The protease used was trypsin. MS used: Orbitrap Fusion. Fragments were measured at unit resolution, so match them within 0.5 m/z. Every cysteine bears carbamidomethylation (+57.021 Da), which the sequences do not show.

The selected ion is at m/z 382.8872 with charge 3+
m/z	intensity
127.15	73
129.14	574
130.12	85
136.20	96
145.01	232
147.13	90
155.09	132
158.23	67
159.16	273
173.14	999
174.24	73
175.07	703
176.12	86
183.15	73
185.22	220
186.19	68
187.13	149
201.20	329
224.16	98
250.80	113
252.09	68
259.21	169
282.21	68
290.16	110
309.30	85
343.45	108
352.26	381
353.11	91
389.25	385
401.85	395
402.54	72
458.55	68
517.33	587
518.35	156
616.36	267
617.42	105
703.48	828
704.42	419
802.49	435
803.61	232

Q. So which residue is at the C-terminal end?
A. Arginine [R].

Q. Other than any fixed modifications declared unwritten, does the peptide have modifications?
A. None.

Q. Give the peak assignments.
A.
175.07 → y1+
290.16 → y2+
389.25 → y3+
517.33 → y4+
259.21 → y4++
616.36 → y5+
703.48 → y6+
352.26 → y6++
802.49 → y7+
401.85 → y7++
458.55 → y8++
145.01 → b2+
158.23 → y1-NH3+
343.45 → y6-H2O++
127.15 → b2-H2O+
518.35 → y4+ isotope
617.42 → y5+ isotope
704.42 → y6+ isotope
803.61 → y7+ isotope

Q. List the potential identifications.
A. GSSIVSVKVDR [secure]

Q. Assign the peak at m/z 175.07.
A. The signal at m/z 175.07 corresponds to y1+, namely the last residue (R), charge 1+.